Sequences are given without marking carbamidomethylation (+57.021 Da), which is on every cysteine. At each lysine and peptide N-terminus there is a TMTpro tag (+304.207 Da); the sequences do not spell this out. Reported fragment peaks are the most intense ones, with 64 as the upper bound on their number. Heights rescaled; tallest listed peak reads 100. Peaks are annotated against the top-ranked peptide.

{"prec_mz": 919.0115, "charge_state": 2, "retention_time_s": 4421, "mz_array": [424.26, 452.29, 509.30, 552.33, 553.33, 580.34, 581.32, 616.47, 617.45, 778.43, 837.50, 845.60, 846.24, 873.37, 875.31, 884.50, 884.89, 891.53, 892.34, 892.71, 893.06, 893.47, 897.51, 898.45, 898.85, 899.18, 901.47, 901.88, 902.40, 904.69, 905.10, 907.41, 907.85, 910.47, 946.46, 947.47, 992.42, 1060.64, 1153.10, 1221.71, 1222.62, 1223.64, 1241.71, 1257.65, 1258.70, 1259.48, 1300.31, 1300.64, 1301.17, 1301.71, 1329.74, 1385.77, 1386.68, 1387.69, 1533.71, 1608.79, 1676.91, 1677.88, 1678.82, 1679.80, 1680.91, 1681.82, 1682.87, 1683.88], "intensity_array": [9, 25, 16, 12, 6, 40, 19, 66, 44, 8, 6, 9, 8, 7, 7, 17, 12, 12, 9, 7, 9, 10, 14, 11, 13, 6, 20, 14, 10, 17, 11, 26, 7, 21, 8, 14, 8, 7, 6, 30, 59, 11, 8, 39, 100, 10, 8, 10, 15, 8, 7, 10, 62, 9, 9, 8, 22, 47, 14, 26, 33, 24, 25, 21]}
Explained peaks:
ion	m/z
y6	616.47
y9	946.46
y12	1257.65
y14	1385.77
b1	452.29
b2	509.30
b3	580.34
b5	778.43
b6	891.53
b9	1221.71
b6-H2O	873.37
a1	424.26
a3	552.33
b3 isotope	581.32
Best candidate: FGAPTITNDGVTIAR, 99%
Calculated monoisotopic mass: 1836.0066 Da | Mass error: +1.0 ppm | Intensity explained: 25% | Cleavages seen: 6 of 14 | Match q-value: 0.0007 | Precursor neutral mass: 1836.008 Da | Order taken from the database: P4-T5, T7-D9, G10-R15

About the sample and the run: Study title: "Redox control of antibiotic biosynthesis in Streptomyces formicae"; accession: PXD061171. Origin (species): Streptomyces formicae. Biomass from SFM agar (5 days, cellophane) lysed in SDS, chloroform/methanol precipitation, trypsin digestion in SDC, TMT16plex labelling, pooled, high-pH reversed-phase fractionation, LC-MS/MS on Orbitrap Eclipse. Conditions of this sample: material: whole-cell biomass; medium: SFM agar; time: 5 days growth. The sample was digested using trypsin. The mass spectrometer used was Orbitrap Eclipse, with CID as the fragmentation method. MS2 resolution: low (0.5 m/z tolerance).